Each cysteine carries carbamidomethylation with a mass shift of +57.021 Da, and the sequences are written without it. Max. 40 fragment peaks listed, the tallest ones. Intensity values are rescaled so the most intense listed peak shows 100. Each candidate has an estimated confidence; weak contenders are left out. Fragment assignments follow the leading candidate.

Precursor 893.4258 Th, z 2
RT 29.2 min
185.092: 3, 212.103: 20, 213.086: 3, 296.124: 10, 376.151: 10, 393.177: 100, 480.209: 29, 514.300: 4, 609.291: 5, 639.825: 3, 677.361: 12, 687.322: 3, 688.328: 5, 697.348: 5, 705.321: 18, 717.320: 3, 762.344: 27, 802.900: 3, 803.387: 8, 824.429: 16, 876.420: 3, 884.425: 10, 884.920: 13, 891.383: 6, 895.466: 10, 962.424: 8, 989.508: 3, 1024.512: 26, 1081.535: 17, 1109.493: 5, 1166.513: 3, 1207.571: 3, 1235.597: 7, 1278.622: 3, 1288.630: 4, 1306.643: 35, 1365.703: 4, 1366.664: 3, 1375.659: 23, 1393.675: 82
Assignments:
ion	m/z
y2 +NY	296.124
y3 +P	393.177
y4 +S	480.209
y7 +PGA	705.321
y8 +G	762.344
y9 +E	891.383
y10 +A	962.424
y11 +F	1109.493
b6	514.300
b7 +Y	677.361
b8 +F	824.429
b9 +A	895.466
b10 +E	1024.512
b11 +G	1081.535
b13 +PG	1235.597
b14 +A	1306.643
b15 +S	1393.675
b15 2+	697.348
y3-NH3	376.151
b14-H2O	1288.630
b15-H2O	1375.659
b15-H2O 2+	688.328
precursor-H2O 2+	884.425
precursor-NH3 2+	884.920
SP internal	185.092
PN internal	212.103
ID: VKGGTAYFAEGPGASPNY (99%)
Molecular formula: C81H116N20O26 | Explained intensity: 91% | From protein: Periplasmic oligopeptide-binding protein (oppA, A0A0D8FXN5) | Taxon: Ferrimicrobium acidiphilum | Peptide ends: one end was not made by the enzyme | Stretches of unproven order: V1-A6, P12-G13, N17-Y18

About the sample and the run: Origin (species): Ferrimicrobium acidiphilum DSM 19497. Recorded for this sample: strain: DSM 19497; material: cells. Proteolysis: trypsin. The measurements used Orbitrap Fusion as the mass spectrometer and HCD for fragmentation.